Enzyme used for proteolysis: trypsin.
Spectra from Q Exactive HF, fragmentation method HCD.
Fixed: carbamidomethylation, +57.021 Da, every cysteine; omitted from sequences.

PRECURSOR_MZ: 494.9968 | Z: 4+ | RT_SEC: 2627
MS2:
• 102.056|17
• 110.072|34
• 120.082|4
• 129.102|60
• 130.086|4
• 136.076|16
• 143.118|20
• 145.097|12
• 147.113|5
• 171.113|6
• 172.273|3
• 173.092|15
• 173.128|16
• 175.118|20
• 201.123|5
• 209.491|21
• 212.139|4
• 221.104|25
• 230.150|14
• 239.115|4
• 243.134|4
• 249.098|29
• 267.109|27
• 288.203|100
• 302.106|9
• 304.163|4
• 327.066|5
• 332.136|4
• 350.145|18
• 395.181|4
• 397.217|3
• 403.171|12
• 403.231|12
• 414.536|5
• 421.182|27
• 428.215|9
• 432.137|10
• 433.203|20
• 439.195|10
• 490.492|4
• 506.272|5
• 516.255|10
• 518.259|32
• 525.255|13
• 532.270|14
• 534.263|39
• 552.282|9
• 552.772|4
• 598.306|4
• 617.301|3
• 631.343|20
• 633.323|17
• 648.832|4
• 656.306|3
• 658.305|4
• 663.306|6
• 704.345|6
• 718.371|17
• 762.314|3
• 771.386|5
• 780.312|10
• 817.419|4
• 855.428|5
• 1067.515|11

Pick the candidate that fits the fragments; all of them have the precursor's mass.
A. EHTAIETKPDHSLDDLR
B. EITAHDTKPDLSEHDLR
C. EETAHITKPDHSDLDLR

A

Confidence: 99%
Explained peaks: 288.203 y2, 534.263 y9 2+, 110.072 H immonium, 518.259 y4, 249.098 b2-H2O, 421.182 b4-H2O, 267.109 b2, 631.343 y5, 175.118 y1, 350.145 b3-H2O, 718.371 y6, 102.056 a1, 173.128 internal SL-CO, 173.092 internal TA, 230.150 internal TK, 525.255 y9-H2O 2+, 145.097 internal TA-CO, 403.231 y3, 1067.515 y9, 439.195 b4, 428.215 y7 2+, 552.282 b5, 663.306 b6-H2O, 704.345 y12-H2O 2+, 855.428 y7, 201.123 internal SL, 598.306 y10 2+, 304.163 b8 3+, 239.115 a2, 552.772 b10-H2O 2+, 648.832 y11 2+, 490.492 parent-H2O 4+, 212.139 internal TK-H2O, 243.134 internal IE